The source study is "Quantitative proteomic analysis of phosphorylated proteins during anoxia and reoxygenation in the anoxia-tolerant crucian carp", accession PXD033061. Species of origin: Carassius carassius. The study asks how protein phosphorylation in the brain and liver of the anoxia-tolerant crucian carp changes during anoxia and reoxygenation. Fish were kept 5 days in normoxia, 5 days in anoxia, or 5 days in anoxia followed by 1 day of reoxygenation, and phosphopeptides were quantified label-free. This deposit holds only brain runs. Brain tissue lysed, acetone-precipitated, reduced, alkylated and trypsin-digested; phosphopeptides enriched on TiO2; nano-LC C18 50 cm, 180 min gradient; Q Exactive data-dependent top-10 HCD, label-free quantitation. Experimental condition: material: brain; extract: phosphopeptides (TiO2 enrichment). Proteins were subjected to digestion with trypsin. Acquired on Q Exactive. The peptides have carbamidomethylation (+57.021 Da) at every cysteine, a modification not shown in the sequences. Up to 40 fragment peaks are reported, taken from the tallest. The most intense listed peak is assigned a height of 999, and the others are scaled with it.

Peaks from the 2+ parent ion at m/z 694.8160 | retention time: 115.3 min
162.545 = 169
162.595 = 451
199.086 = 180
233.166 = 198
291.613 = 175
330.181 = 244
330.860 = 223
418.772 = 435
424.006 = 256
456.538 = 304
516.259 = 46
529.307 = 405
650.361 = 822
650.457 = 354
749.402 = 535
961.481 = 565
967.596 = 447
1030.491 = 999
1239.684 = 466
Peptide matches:
1. FLS[Phospho]PDGYLGSPR (confidence 0.90)
Monoisotopic mass: 1387.6173 Da; Precursor error: +0.1 ppm; Cleavages seen: 3 of 11; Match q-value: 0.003; Observed mass: 1387.617 Da; Residues whose order the peaks leave open: F1-S3, P4-D5, G6-Y7, L8-R12
Peak assignments:
y10-H3PO4 1030.491
y9 961.481
y7 749.402
y5 529.307
b3-H3PO4 330.181
a2 233.166